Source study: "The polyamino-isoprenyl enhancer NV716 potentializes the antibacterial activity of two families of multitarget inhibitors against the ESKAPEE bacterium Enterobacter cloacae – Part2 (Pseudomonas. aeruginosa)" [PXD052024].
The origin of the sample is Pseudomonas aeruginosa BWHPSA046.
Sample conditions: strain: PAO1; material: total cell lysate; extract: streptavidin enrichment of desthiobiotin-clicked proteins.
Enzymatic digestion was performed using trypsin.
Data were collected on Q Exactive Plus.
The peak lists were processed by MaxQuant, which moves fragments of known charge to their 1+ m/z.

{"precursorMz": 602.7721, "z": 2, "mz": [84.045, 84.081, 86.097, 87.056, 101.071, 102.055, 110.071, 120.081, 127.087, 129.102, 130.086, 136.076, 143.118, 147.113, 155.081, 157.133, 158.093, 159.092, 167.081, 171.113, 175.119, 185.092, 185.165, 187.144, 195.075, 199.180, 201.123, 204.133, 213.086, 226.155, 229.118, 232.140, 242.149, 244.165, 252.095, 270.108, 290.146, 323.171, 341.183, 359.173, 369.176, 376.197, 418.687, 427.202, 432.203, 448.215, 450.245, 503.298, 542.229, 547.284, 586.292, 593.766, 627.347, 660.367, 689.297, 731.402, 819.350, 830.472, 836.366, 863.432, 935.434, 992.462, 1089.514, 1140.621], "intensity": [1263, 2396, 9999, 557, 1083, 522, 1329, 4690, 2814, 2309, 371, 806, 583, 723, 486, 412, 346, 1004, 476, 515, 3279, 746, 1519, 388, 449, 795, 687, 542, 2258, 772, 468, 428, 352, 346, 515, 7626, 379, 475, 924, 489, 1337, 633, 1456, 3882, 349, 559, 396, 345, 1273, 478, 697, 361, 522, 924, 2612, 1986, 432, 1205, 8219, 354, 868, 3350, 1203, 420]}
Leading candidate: [Formyl]-SPGVFFDHDR
Confidence in the match: likely
Also possible: S[Formyl]PGVFFDHDR - long shot
From protein: DNA-directed RNA polymerase subunit beta (rpoB, Q51561) | Protein positions: 156-165 | Protein's organism: Pseudomonas aeruginosa
Interpreted peaks, assuming the first:
y1: 175.119
y2: 290.146
y3: 427.202
y4: 542.229
y5: 689.297
y6: 836.366
y6^2+: 418.687
y7: 935.434
y8: 992.462
y9: 1089.514
b2: 213.086
b3: 270.108
b4: 369.176
y1-NH3: 158.093
b2-H2O: 195.075
b3-H2O: 252.095
a2: 185.092
a4: 341.183
p-H2O^2+: 593.766
int(PG-CO): 127.087
int(PG): 155.081
imm. H: 110.071
imm. F: 120.081